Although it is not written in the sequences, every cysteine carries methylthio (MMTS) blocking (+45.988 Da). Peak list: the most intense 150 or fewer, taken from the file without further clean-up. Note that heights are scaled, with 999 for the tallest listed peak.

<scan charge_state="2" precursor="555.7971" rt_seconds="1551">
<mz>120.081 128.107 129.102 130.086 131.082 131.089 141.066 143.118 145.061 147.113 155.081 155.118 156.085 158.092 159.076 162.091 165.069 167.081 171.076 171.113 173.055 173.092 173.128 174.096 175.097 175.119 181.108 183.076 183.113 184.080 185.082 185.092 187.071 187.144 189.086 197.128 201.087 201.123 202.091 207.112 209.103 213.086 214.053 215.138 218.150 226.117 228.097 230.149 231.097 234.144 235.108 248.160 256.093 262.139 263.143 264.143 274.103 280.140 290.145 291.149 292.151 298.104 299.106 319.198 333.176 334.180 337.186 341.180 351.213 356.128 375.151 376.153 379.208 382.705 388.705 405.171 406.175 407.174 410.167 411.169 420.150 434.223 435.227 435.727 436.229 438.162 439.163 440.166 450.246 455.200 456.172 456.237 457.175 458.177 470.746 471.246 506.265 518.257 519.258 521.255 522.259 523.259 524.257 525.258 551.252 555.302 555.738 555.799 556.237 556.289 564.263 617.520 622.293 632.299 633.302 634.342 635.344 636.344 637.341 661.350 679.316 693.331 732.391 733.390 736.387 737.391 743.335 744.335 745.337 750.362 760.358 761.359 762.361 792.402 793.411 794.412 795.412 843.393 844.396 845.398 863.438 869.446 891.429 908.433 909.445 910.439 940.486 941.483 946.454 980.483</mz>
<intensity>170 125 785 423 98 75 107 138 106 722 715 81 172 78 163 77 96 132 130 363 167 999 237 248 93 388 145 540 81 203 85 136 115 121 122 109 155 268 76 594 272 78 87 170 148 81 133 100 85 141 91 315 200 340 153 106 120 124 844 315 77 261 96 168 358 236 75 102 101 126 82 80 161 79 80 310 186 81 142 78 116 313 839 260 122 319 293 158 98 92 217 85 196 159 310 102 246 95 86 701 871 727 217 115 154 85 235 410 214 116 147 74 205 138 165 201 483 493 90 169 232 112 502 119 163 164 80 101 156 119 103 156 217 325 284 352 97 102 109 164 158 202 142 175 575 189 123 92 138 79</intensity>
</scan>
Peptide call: VAAHADNLATK
Reliability: high
Alternatives: nothing close
Formula: C47H79N15O16 | Monoisotopic mass: 1109.5829 Da | Share of listed intensity explained: 25% | Backbone bonds with an ion: 9 of 10 | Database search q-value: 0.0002 | Precursor neutral mass: 1109.580 Da | Cleavage: one end was not made by the enzyme | Order taken from the database: D6-N7
Peak assignments:
y1: 147.11
y2: 248.16
y3: 319.20
y6: 661.35
y7: 732.39
y8: 869.45
y8^2+: 435.23
y9: 940.49
y9^2+: 470.75
y10^2+: 506.27
b2: 171.11
b4: 379.21
b5: 450.25
b7: 679.32
b8: 792.40
b9: 863.44
y1-H2O: 129.10
y1-NH3: 130.09
y2-H2O: 230.15
a2: 143.12
a4: 351.21
precursor^2+: 555.80
int AAH: 280.14
y1-NH3 iso1: 131.09
y8^2+ iso1: 435.73
y8^2+ iso2: 436.23
y9^2+ iso1: 471.25
y7 iso1: 733.39
b8 iso1: 793.41
y9 iso1: 941.48

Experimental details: Biological source: Marchantia polymorpha. Proteolysis: trypsin. For these measurements the instrument was Orbitrap Exploris 480 and fragmentation was done by HCD.